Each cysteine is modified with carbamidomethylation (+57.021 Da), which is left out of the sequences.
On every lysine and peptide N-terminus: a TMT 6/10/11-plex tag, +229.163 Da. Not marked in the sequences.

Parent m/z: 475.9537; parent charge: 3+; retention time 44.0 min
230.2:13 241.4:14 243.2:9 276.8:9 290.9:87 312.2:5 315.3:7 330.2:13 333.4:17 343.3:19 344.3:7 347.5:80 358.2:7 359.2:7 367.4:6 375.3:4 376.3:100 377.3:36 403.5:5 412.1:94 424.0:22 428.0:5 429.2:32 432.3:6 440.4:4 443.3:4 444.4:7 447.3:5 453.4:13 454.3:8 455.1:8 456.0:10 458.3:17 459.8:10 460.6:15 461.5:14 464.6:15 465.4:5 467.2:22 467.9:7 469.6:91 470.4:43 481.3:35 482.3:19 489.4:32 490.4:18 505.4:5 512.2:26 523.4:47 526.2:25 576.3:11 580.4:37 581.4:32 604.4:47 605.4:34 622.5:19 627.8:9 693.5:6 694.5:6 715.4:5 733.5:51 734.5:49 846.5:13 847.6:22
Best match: NHVIEDIK
Chance of being right: 99%
Formula: C58[13C]8H110N14[15N]2O18
Monoisotopic mass: 1424.8393 Da
Error: -0.0 ppm
Share of listed intensity explained: 53%
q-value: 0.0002
Observed mass: 1424.839 Da
Residues whose order the peaks leave open: none
Peak assignments:
376.3	y1+
489.4	y2+
604.4	y3+
733.5	y4+
367.4	y4++
846.5	y5+
424.0	y5++
344.3	b1+
481.3	b2+
241.4	b2++
580.4	b3+
290.9	b3++
693.5	b4+
347.5	b4++
412.1	b5++
469.6	b6++
715.4	y4-H2O+
453.4	a2+
377.3	y1+ 13C

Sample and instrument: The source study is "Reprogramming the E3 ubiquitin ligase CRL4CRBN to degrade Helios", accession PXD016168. This one is from Homo sapiens. The sample: run type: fraction series; strain: Jurkat; material: cells; health: T-cell acute lymphoblastic leukemia cell line; time: 4 hours; tmt channels: vehicle (DMSO) x3, ALV1 1 µM, ALV2 1 µM; fraction: 23. Peptides were generated by digestion with trypsin. The mass spectrometer used was Orbitrap Fusion Lumos, with CID as the fragmentation method. Fragment masses are of low resolution, good to about 0.5 m/z.